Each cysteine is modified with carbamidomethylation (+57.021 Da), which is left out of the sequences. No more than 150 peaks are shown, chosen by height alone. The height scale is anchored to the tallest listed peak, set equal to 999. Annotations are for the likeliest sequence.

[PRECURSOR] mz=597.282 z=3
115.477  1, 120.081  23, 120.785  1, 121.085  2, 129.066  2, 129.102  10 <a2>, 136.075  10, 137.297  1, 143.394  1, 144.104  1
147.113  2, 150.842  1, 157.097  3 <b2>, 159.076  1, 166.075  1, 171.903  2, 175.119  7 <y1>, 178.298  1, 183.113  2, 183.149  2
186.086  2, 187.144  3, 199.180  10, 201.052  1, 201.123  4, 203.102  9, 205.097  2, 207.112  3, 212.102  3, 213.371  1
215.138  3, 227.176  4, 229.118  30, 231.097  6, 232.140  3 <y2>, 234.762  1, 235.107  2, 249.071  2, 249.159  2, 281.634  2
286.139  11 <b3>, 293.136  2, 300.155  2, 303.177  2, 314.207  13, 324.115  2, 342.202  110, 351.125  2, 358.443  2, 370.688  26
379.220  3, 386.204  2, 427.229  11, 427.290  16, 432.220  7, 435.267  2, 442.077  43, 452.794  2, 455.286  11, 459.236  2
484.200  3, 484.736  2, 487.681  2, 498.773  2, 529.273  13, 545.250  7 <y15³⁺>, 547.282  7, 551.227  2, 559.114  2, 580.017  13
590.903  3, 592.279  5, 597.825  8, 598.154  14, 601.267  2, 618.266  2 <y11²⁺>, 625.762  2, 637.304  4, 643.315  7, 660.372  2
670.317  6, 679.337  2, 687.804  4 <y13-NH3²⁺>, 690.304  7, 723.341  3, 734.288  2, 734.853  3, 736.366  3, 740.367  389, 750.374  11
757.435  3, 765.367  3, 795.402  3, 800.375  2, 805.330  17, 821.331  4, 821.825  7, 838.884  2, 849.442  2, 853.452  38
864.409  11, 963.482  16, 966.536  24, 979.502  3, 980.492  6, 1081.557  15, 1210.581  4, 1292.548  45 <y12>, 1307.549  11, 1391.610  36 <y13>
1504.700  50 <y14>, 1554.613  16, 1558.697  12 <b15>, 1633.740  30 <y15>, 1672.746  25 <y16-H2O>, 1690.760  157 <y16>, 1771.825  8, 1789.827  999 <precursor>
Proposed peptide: VGELVGVLAAHCQGEGR with a calcium ion in place of two protons (+37.947 Da); the site is not settled [tentative, 40%]
Neutral mass: 1788.824 Da

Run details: Sampled organism(s): Homo sapiens. Conditions of this sample: strain: Jurkat T cells with Raji B cells; material: cell lysate; extract: Strep-Tactin affinity purification of PD-1 complexes. Protein cleavage by trypsin. Data were collected on Orbitrap Fusion Lumos. Fragment peaks have been charge-reduced to 1+ wherever their charge could be determined.